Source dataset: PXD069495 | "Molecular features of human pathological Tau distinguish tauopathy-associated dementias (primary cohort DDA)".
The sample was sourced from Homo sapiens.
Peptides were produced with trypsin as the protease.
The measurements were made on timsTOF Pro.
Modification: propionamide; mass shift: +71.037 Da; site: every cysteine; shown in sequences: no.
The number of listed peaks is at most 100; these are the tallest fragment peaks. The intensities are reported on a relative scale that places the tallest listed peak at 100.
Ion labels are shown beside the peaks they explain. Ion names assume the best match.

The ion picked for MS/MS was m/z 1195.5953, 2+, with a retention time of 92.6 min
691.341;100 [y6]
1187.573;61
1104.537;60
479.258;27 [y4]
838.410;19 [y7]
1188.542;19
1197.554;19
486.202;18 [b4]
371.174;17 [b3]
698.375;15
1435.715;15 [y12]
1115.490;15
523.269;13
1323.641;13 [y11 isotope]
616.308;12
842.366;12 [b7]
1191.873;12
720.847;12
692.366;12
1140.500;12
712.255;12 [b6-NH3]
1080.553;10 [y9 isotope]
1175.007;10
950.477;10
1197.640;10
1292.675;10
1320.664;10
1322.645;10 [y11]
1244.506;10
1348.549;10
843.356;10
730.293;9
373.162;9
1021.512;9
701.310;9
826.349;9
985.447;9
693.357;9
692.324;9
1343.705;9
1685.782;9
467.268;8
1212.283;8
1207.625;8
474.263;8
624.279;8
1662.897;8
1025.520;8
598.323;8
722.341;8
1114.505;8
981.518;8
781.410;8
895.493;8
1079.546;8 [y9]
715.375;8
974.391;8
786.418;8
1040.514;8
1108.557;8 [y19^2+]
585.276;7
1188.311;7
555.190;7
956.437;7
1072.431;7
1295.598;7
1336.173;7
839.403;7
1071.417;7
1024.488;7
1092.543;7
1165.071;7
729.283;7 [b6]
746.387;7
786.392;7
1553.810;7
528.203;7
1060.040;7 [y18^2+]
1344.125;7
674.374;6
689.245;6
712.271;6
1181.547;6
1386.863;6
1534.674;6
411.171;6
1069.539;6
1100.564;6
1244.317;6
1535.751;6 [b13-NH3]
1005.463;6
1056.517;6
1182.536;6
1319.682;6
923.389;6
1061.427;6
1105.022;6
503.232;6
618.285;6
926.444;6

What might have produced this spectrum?
CPVDNEILLENQLFPDNFAK
P(correct): 99%

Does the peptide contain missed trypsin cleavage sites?
It has none.

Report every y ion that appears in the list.
y4, y6, y7, y9, y11, y12, y18 and y19.

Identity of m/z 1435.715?
The peak at m/z 1435.715 belongs to y12, i.e. the last 12 residues (LENQLFPDNFAK), charge 1+.

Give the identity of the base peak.
m/z 691.341 is assigned as y6, that is, the last 6 residues (PDNFAK), charge 1+.